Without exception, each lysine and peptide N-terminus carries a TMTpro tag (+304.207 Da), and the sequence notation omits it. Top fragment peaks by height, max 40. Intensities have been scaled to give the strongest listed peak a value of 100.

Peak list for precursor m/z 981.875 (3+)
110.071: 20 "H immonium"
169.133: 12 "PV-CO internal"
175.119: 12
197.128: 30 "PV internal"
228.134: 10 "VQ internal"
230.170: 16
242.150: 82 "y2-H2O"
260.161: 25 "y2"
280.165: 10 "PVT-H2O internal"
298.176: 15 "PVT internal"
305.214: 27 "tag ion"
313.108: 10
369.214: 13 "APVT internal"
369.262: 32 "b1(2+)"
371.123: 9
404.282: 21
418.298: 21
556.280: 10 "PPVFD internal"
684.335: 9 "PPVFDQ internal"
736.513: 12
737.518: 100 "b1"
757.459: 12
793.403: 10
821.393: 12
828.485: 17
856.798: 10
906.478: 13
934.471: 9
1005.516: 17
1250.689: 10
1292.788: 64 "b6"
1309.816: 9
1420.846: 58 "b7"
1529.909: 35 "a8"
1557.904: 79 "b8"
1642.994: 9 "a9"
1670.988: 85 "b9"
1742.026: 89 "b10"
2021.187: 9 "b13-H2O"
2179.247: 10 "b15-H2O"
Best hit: KPPVFDQHLAPVTASEGDSVQL
Match confidence: probable
PTMs: only the fixed ones | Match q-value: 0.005 | Source protein: Titin (Ttn, A2ASS6) | Position in protein: 9232-9253 | Protein's organism: Mus musculus | Cleavage: one end was not made by the enzyme

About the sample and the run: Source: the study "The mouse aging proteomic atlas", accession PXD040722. The origin of the sample is Mus musculus. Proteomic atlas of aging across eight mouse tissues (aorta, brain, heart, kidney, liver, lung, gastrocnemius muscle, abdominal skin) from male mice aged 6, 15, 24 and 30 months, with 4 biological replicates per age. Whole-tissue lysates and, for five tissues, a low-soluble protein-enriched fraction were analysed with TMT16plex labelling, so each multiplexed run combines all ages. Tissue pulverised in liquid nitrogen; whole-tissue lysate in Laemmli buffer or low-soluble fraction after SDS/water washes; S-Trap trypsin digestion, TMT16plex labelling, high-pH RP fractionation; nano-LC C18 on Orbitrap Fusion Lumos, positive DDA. The sample: strain: C57BL/6J; genotype: wild type; mixed in run: ages 6, 15, 24 and 30 months. Proteolysis was carried out with trypsin. Which instrument? Orbitrap Fusion Lumos.